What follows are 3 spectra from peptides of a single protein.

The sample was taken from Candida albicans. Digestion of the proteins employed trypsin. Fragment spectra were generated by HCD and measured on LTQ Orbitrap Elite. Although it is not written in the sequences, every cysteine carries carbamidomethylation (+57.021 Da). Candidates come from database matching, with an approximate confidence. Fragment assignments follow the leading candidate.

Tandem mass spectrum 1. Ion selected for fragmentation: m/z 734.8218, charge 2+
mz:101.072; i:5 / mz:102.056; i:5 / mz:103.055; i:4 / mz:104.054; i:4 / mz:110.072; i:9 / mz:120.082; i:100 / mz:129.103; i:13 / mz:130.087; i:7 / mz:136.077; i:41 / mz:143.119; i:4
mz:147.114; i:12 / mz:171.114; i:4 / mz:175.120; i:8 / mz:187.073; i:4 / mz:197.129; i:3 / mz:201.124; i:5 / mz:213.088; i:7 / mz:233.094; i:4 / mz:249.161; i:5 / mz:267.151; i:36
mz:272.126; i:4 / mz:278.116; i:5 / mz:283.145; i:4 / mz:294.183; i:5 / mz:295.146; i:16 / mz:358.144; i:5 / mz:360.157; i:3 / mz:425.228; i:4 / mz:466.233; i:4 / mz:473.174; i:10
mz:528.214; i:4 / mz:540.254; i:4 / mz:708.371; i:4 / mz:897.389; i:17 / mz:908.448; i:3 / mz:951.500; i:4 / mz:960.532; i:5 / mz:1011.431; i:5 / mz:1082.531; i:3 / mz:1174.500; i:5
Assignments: 102.06 imm(E), 104.05 imm(M), 120.08 imm(F), 129.10 y1-18, 130.09 y1-17, 136.08 imm(Y), 147.11 y1, 267.15 a2, 278.12 internal YN, 294.18 y2, 295.15 b2, 358.14 internal PME, 425.23 y3, 473.17 internal PMED, 540.25 y4, 897.39 y7, 1011.43 y8, 1174.50 y9
Call: FFYNPMEDMFK - firm

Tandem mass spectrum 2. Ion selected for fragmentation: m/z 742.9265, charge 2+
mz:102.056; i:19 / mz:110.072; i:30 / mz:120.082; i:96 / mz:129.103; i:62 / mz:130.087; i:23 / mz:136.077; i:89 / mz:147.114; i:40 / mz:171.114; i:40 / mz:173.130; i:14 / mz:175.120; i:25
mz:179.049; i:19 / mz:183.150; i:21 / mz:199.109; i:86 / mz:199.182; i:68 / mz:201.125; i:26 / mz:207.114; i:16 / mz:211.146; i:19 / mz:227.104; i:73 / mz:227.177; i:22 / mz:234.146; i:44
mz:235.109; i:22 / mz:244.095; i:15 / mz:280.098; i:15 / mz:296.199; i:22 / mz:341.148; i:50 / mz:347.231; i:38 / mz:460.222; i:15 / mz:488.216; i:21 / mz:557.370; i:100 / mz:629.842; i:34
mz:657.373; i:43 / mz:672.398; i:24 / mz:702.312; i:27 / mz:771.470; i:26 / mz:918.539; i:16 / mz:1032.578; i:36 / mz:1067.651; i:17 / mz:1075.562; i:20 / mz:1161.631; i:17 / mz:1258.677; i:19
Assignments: 102.06 imm(E), 120.08 imm(F), 129.10 y1-18, 130.09 y1-17, 147.11 y1, 173.13 internal LS-28, 183.15 internal LP-28, 199.11 internal PE-28, 199.18 a2, 201.13 internal LS, 211.15 internal LP, 227.10 internal PE, 227.18 b2, 234.15 y2, 244.10 internal EN, 341.15 internal PEN, 347.23 y3, 488.22 internal PENF, 557.37 y5, 629.84 y11^2, 672.40 y6, 702.31 internal PENFVD, 771.47 y7, 918.54 y8, 1032.58 y9, 1161.63 y10, 1258.68 y11
Call: LLPENFVDPILSK - firm

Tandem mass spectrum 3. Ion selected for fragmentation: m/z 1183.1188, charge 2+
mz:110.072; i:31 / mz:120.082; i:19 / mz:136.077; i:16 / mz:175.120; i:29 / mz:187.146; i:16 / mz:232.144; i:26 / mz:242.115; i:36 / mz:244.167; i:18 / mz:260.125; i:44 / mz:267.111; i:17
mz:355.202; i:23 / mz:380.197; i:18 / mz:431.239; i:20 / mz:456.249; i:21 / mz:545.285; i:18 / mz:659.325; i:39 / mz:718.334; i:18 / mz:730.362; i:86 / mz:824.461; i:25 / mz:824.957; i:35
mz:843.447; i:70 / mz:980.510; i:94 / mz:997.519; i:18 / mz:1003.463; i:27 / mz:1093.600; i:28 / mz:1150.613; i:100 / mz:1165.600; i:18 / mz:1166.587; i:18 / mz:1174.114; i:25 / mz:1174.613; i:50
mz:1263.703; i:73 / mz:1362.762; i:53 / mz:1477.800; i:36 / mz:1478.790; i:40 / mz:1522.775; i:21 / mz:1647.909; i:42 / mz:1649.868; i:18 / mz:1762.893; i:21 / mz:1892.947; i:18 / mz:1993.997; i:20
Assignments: 110.07 imm(H), 175.12 y1, 232.14 y2, 242.12 b3-18, 260.13 b3, 355.20 b4-18, 431.24 y4, 456.25 b5-18, 545.29 y5, 659.33 y6, 718.33 b7, 730.36 y7, 824.46 y16^2, 824.96 y16^2 isotope, 843.45 y8, 980.51 y9, 1003.46 b10, 1093.60 y10, 1150.61 y11, 1174.11 precursor-18^2, 1174.61 precursor-17^2, 1263.70 y12, 1362.76 y13, 1477.80 y14, 1522.78 b15, 1647.91 y16
Call: TGTLTEDGLDVLGLHLANNAQGR - firm

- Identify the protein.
  Cation-transporting ATPase (CAALFM_C202490CA, A0A1D8PGL4).

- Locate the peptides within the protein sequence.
  FFYNPMEDMFK (360-370), LLPENFVDPILSK (549-561), TGTLTEDGLDVLGLHLANNAQGR (705-727).

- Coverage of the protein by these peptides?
  47 out of 1350 residues (3%).